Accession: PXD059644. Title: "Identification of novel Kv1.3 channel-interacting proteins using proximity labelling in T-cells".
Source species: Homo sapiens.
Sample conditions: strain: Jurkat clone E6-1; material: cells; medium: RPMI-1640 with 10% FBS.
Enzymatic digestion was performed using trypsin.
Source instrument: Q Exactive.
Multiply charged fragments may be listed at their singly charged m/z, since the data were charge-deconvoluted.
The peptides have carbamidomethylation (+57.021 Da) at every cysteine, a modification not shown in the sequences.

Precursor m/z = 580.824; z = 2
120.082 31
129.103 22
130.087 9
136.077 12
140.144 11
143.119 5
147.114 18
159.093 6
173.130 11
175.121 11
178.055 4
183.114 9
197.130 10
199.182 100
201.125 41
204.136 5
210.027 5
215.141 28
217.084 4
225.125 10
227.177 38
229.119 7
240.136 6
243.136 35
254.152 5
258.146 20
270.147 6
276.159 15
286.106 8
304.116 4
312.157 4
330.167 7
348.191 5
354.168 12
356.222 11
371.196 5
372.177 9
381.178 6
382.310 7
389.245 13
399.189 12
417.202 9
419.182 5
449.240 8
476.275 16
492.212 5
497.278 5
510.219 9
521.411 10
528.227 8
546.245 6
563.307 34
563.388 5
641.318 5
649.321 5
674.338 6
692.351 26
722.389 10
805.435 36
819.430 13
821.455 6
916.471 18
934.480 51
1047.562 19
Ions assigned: 129.103 = y1-H2O; 130.087 = y1-NH3; 147.114 = y1; 173.130 = SL-CO internal; 183.114 = SL-H2O internal; 199.182 = a2; 201.125 = SL internal; 215.141 = LE-CO internal; 217.084 = ES internal; 225.125 = LE-H2O internal; 227.177 = b2; 243.136 = LE internal; 258.146 = y2-H2O; 276.159 = y2; 286.106 = ESS-H2O internal; 304.116 = ESS internal; 312.157 = LES-H2O internal; 330.167 = LES internal; 354.168 = ELE-H2O internal; 356.222 = b3; 372.177 = ELE internal; 389.245 = y3; 417.202 = LESS internal; 476.275 = y4; 563.307 = y5; 674.338 = y6-H2O; 692.351 = y6; 805.435 = y7; 916.471 = y8-H2O; 934.480 = y8; 1047.562 = y9
Peptide candidates:
  ILELESSLEK: almost certain
Monoisotopic mass: 1159.6336 Da | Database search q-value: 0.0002 | Protein's organism: Homo sapiens | Measured neutral mass: 1159.633 Da | Order not shown by the fragments: none